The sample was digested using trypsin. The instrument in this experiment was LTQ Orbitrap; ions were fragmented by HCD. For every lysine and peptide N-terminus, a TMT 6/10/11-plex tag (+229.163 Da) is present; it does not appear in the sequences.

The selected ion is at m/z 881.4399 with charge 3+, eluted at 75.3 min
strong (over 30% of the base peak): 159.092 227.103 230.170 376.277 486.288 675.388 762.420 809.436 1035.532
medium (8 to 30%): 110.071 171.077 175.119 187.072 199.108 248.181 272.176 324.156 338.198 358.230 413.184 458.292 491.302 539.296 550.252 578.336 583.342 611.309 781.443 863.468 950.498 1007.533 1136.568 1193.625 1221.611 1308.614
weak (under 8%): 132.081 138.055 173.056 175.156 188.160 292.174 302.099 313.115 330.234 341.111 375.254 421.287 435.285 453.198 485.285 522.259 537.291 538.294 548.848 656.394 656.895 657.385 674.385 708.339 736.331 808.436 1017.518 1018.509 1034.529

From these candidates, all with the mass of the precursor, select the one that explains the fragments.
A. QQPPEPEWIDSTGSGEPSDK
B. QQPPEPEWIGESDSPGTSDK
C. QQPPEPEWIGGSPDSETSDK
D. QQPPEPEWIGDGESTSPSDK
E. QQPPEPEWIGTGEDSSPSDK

Answer: D, QQPPEPEWIGDGESTSPSDK. Matched b and y ion counts: 12 for A, 10 for B, 11 for C, 16 for D and 13 for E.

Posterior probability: 99%
Fragment assignments:
mz,ion
159.092,Imm-W
173.056,internal GD
187.072,internal GE
199.108,internal PE-28
227.103,internal PE
230.170,tag ion
302.099,internal DGE
324.156,internal PPE
330.234,a1
338.198,y4^2
358.230,b1
376.277,y1
413.184,internal PEW
453.198,internal PEPE
458.292,a2
486.288,b2
491.302,y2
550.252,internal PPEPE
578.336,y3
583.342,b3
675.388,y4
736.331,internal PPEPEW
762.420,y5
781.443,a5
809.436,b5
863.468,y6
950.498,y7
1007.533,a7
1017.518,b7-18
1018.509,b7-17
1035.532,b7
1136.568,y9
1193.625,a8
1221.611,b8
1308.614,y11